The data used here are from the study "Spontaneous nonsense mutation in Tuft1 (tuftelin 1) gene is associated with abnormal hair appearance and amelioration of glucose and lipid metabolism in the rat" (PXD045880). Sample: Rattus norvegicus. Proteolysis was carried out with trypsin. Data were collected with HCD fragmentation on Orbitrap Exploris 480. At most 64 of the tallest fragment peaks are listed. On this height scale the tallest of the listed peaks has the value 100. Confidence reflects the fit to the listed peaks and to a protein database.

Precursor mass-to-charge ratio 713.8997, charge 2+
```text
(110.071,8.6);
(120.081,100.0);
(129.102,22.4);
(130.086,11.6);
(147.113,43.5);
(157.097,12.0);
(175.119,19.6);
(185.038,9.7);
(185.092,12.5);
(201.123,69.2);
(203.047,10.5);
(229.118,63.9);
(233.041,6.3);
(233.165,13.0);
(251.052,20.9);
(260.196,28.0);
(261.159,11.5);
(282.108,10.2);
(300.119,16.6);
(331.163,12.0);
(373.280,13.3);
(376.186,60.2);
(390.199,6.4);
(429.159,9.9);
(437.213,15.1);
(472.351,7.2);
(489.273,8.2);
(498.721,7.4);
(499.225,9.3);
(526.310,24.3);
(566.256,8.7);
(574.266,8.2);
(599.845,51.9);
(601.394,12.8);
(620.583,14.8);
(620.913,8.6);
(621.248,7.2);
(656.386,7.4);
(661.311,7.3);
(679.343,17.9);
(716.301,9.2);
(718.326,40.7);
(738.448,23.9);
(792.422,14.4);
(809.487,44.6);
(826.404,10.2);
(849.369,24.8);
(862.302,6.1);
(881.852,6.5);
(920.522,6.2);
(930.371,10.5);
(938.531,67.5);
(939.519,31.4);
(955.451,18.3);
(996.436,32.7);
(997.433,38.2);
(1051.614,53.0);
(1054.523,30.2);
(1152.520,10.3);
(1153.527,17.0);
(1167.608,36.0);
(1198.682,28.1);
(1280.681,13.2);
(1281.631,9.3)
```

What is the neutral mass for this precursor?
1425.785 Da, where the mass equals 2 times (m/z − 1.00728).

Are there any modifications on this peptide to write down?
No, none.

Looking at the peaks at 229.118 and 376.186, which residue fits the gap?
The residue mass of phenylalanine (F) is 147.068, which matches the gap of 147.068.

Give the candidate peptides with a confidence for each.
DLFLEAHEVILK
Certainty: 0.99

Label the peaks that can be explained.
imm. F (120.081), a2 (201.123), y8 (938.531), b2 (229.118), b3 (376.186), y9 (1051.614), y10 2+ (599.845), y7 (809.487), y1 (147.113), b10 (1167.608), b9 (1054.523), y10 (1198.682), y2 (260.196), y9 2+ (526.310), y6 (738.448), y1-H2O (129.102), b8 (955.451), y3 (373.280), b11 (1280.681), internal LF-CO (233.165), y5 (601.394), y1-NH3 (130.086), internal LF (261.159), b7 (826.404), imm. H (110.071), b4 (489.273), y11 2+ (656.386), y4 (472.351), internal FLE (390.199), y8-H2O (920.522)
Likely also present: EC[+45.9877]PSDEC[+45.9877]GAGVFMGSHFDR (3+), giving y1 (175.119), y3 (437.213), y6 (718.326), y7 (849.369), y8 (996.436), y10 (1152.520)